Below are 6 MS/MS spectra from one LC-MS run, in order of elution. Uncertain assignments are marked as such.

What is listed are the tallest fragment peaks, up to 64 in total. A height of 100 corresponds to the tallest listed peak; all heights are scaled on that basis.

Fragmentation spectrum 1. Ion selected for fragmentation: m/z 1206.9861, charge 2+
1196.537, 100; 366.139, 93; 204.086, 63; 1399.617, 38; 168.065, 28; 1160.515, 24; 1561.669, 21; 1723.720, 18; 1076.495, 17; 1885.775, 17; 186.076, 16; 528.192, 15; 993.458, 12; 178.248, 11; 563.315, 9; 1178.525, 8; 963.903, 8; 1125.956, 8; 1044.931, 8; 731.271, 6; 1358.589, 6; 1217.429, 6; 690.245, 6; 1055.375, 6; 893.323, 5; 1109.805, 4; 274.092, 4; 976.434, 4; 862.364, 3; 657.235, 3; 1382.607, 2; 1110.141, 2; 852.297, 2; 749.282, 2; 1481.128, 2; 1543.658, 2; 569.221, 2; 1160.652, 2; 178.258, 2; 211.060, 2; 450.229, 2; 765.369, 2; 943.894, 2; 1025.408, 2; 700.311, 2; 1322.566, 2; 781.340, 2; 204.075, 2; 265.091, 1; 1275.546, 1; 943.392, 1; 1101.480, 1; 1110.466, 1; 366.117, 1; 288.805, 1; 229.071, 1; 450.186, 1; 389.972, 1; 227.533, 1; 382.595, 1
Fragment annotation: 168.065 = oxonium HexNAc-2H2O, 186.076 = oxonium HexNAc-H2O, 204.086 = oxonium HexNAc, 366.139 = oxonium HexHexNAc, 450.229 = y4, 528.192 = oxonium Hex2HexNAc, 563.315 = y5, 700.311 = Y2^2+, 765.369 = y7, 781.340 = Y3^2+, 862.364 = Y4^2+, 943.392 = Y5^2+, 943.894 = Y5^2+ M+1, 993.458 = Y0, 1196.537 = Y1, 1399.617 = Y2, 1561.669 = Y3, 1723.720 = Y4, 1885.775 = Y5
ID: N(+1419.50)NSDISSTR (probable)
Residues whose order the peaks leave open: S3-D4, S6-R9

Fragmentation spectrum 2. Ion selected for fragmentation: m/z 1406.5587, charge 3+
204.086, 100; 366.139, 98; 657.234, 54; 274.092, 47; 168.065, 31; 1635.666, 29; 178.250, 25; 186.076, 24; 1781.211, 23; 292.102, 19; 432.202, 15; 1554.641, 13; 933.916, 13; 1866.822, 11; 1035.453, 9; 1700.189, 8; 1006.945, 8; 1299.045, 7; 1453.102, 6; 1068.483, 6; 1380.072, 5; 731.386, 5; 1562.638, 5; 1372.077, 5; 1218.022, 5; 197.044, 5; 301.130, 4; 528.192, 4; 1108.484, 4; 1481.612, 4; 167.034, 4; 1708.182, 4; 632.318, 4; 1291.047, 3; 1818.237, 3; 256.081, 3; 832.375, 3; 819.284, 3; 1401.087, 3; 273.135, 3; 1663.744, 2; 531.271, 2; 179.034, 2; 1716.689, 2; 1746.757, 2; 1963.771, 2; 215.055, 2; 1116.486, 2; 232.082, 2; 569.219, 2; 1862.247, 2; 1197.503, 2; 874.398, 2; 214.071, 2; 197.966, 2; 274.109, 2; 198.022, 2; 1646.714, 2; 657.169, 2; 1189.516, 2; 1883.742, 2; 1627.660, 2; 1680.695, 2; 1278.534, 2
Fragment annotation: 168.065 = oxonium HexNAc-2H2O, 186.076 = oxonium HexNAc-H2O, 204.086 = oxonium HexNAc, 273.135 = a2, 274.092 = oxonium NeuAc-H2O, 292.102 = oxonium NeuAc, 301.130 = b2, 366.139 = oxonium HexHexNAc, 432.202 = y3, 528.192 = oxonium Hex2HexNAc, 531.271 = y4, 632.318 = y5, 657.234 = oxonium HexHexNAcNeuAc, 731.386 = y6, 832.375 = Y0^2+, 933.916 = Y1^2+, 1006.945 = Y1+Fuc^2+, 1035.453 = Y2^2+, 1108.484 = Y2+Fuc^2+, 1116.486 = Y3^2+, 1197.503 = Y4^2+, 1278.534 = Y5^2+, 1663.744 = Y0, 1866.822 = Y1
ID: HYTN(+2553.91)SSQDVTVPC(+57.02)R (probable)
Residues whose order the peaks leave open: H1-Y2, T3-D8, P12-R14

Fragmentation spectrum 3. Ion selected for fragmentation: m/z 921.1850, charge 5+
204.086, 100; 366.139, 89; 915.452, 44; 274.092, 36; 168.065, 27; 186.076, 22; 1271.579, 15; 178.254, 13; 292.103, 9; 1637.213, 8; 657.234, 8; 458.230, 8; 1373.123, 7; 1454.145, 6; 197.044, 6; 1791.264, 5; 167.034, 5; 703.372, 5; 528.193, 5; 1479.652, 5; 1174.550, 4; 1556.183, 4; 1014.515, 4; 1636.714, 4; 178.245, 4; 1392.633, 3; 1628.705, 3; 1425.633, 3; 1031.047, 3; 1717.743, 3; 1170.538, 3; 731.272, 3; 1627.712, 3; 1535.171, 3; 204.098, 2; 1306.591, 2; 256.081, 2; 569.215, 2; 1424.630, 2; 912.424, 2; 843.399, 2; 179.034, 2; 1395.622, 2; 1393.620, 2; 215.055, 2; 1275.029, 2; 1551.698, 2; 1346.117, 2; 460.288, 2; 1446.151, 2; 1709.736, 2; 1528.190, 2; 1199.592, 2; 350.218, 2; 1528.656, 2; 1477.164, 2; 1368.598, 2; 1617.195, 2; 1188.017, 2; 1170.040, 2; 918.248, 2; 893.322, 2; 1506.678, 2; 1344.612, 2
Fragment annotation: 168.065 = oxonium HexNAc-2H2O, 186.076 = oxonium HexNAc-H2O, 204.086 = oxonium HexNAc, 274.092 = oxonium NeuAc-H2O, 292.103 = oxonium NeuAc, 366.139 = oxonium HexHexNAc, 458.230 = y8^2+, 460.288 = y4, 528.193 = oxonium Hex2HexNAc, 657.234 = oxonium HexHexNAcNeuAc, 703.372 = y6, 843.399 = b8-NH3, 915.452 = y8, 1014.515 = y9, 1170.040 = Y0^2+, 1170.538 = Y0^2+ M+1, 1174.550 = y10, 1271.579 = Y1^2+, 1344.612 = Y1+Fuc^2+, 1373.123 = Y2^2+, 1392.633 = y12, 1424.630 = b13, 1425.633 = b13 M+1, 1446.151 = Y2+Fuc^2+, 1454.145 = Y3^2+, 1479.652 = y13, 1535.171 = Y4^2+, 1636.714 = b15
ID: GLTFQQN(+2262.81)ASSMC(+57.02)VPDQDTAIR (probable)
Residues whose order the peaks leave open: G1-A8, S10-M11, P14-D15, Q16-D17, T18-R21

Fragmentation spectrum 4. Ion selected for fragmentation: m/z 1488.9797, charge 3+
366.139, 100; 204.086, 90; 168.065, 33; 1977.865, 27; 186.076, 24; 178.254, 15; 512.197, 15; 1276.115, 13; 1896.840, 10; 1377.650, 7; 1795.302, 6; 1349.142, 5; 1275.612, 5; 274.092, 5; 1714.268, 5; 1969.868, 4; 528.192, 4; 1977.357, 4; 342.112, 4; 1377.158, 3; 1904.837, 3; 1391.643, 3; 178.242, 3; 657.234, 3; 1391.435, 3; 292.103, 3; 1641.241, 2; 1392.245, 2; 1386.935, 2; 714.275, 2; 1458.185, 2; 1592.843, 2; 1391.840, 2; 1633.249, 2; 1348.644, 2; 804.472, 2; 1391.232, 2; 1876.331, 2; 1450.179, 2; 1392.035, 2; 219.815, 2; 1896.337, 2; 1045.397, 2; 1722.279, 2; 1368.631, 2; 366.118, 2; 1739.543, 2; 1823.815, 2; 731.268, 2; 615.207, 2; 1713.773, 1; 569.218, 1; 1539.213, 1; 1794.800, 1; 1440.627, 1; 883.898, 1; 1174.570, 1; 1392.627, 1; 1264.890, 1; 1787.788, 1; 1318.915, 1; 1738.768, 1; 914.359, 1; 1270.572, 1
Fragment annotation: 168.065 = oxonium HexNAc-2H2O, 186.076 = oxonium HexNAc-H2O, 204.086 = oxonium HexNAc, 342.112 = y2, 366.139 = oxonium HexHexNAc, 512.197 = oxonium HexHexNAcFuc, 528.192 = oxonium Hex2HexNAc, 615.207 = y5, 714.275 = y6, 804.472 = b8, 914.359 = y8, 1045.397 = y9, 1275.612 = Y1^2+, 1276.115 = Y1^2+ M+1, 1348.644 = Y1+Fuc^2+, 1349.142 = Y1+Fuc^2+ M+1, 1377.158 = Y2^2+, 1377.650 = Y2^2+ M+1, 1450.179 = Y2+Fuc^2+, 1458.185 = Y3^2+, 1539.213 = Y4^2+
ID: LAGKPTHVNVSVVMAEVDGTC(+57.02)Y plus an N-glycan near 2118 Da; its composition is open (probable)

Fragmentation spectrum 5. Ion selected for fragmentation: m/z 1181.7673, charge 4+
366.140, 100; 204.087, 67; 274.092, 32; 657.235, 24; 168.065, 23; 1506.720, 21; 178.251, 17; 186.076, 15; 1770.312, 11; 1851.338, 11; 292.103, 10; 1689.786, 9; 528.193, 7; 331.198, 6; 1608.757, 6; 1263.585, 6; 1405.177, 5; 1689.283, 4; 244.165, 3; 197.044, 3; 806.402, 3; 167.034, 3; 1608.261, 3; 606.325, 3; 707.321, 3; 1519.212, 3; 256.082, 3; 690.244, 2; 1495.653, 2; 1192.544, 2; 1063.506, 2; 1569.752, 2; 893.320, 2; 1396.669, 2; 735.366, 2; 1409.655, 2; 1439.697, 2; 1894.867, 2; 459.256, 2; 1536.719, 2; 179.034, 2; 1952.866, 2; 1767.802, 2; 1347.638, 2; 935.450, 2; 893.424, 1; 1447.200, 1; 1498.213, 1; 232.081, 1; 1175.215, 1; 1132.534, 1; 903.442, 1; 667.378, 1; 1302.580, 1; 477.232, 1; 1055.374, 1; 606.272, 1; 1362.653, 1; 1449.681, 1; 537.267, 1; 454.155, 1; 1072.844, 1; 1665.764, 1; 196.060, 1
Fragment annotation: 168.065 = oxonium HexNAc-2H2O, 186.076 = oxonium HexNAc-H2O, 204.087 = oxonium HexNAc, 244.165 = y2, 274.092 = oxonium NeuAc-H2O, 292.103 = oxonium NeuAc, 331.198 = y3, 366.140 = oxonium HexHexNAc, 459.256 = y4, 528.193 = oxonium Hex2HexNAc, 537.267 = b5-NH3, 606.325 = y5, 657.235 = oxonium HexHexNAcNeuAc, 667.378 = b6, 735.366 = y6, 806.402 = y7, 935.450 = y8, 1063.506 = y9, 1192.544 = y10, 1263.585 = y11, 1362.653 = y12, 1405.177 = Y0^2+, 1449.681 = y13, 1506.720 = Y1^2+, 1536.719 = y14, 1608.261 = Y2^2+, 1608.757 = Y2^2+ M+1, 1665.764 = y15, 1689.283 = Y3^2+, 1689.786 = Y3^2+ M+1, 1770.312 = Y4^2+, 1851.338 = Y5^2+, 1894.867 = y17
ID: LPTQN(+1913.68)ITFQTESSVAEQEAEFQSPK with an M+1 precursor (probable)
Residues whose order the peaks leave open: L1-I6, T7-F8, Q9-T10, P24-K25

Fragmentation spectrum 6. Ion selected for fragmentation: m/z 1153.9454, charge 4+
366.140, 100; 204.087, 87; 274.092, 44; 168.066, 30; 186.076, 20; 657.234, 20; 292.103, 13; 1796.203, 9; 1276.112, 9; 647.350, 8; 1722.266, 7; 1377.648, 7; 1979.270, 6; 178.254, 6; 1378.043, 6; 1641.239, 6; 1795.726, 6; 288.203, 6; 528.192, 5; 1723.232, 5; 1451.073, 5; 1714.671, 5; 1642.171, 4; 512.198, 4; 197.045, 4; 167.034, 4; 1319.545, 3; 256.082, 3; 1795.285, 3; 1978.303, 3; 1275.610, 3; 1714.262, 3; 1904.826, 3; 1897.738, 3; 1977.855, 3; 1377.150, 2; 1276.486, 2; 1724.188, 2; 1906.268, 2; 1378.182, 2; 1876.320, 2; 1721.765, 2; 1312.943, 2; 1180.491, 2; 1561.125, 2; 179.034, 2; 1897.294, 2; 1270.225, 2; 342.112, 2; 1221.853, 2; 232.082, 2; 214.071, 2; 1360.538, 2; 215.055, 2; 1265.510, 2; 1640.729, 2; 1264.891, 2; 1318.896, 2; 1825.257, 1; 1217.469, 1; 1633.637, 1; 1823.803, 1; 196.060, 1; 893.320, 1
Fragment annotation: nothing assigned
ID: unknown

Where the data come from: Organism(s): Homo sapiens. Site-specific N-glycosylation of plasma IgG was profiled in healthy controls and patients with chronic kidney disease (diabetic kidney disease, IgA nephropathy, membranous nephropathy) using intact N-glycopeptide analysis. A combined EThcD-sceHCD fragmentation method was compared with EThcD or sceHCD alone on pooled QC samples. Recorded for this sample: material: blood plasma IgG; clinical group: healthy control. The peptides come from proteins digested with trypsin. Spectra were recorded on Orbitrap Fusion Lumos using HCD fragmentation.